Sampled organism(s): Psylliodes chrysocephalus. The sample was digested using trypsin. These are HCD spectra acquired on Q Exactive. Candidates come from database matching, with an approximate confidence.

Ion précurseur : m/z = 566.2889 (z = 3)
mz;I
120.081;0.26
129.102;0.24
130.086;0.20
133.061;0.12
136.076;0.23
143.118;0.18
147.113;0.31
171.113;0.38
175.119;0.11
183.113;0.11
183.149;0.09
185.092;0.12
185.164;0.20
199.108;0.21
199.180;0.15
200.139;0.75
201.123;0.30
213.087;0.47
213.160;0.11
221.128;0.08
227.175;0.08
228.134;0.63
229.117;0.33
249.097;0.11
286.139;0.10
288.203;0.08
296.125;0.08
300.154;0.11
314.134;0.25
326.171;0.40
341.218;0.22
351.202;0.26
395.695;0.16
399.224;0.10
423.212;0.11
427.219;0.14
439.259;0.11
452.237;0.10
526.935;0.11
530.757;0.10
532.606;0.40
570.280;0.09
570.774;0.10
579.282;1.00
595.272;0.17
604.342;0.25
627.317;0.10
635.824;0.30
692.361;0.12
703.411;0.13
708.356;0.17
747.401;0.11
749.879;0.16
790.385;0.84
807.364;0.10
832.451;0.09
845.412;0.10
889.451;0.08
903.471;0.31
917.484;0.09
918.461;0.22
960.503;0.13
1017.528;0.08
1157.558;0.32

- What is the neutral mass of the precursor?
  1695.845 Da [(m/z − 1.00728) × 3].

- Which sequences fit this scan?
  TPDILPTNHIEDGFK, high

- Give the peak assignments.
  579.28 is y10(2+), 326.17 is PDI internal, 532.61 is y14(3+), 171.11 is a2, 1157.56 is y10, 147.11 is y1, 635.82 is y11(2+), 351.20 is y3, 120.08 is imm. F, 314.13 is b3, 129.10 is y1-18, 199.11 is b2, 130.09 is y1-17, 595.27 is y5, 708.36 is y6, 749.88 is y13(2+), 427.22 is b4, 692.36 is y12(2+), 423.21 is y7(2+), 845.41 is y7, 399.22 is a4, 530.76 is y9(2+), 627.32 is y11-17(2+), 570.77 is y10-17(2+), 286.14 is a3, 570.28 is y10-18(2+), 296.13 is b3-18